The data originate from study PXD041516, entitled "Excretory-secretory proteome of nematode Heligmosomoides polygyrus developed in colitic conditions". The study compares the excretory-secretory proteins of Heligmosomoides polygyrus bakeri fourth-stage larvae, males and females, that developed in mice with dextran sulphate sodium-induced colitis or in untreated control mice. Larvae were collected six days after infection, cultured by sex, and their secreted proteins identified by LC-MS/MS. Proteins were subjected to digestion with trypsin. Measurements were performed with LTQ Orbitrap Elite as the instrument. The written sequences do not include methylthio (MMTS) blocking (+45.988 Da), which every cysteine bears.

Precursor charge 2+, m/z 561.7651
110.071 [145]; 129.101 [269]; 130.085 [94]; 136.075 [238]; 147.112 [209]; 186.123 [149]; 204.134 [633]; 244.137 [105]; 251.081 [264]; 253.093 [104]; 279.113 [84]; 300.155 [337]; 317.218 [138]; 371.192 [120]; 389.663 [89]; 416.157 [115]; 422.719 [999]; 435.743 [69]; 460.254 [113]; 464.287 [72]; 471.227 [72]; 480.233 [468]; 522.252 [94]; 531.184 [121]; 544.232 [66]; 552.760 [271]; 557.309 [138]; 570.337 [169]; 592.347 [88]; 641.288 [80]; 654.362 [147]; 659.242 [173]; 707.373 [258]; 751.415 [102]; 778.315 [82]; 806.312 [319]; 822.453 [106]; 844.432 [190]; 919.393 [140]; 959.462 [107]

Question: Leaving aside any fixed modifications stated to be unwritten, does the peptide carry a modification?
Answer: No, nothing to report.

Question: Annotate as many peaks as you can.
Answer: 110.071: immonium H, 129.101: y1-H2O+, 130.085: y1-NH3+, 136.075: immonium Y, 147.112: y1+, 186.123: y2-H2O+, 204.134: y2+, 253.093: int DH, 317.218: y3+, 416.157: b3+, 422.719: y7++, 464.287: y4+, 471.227: y8-H2O++, 480.233: y8++, 531.184: b4+, 552.760: precursor-H2O++, 592.347: y5+, 659.242: b5+, 707.373: y6+, 778.315: a6+, 806.312: b6+, 844.432: y7+, 919.393: b7+, 959.462: y8+

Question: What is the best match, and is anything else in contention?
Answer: YDHDQFLGK
Estimated confidence: very high, 99%
Competing matches: none found

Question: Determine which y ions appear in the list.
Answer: y1, y2, y3, y4, y5, y6, y7 and y8.

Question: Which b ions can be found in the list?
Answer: b3, b4, b5, b6 and b7.

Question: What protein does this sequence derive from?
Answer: Reticulocalbin-3 (HPBE_LOCUS7240, A0A183FJM4), residues 24 to 32.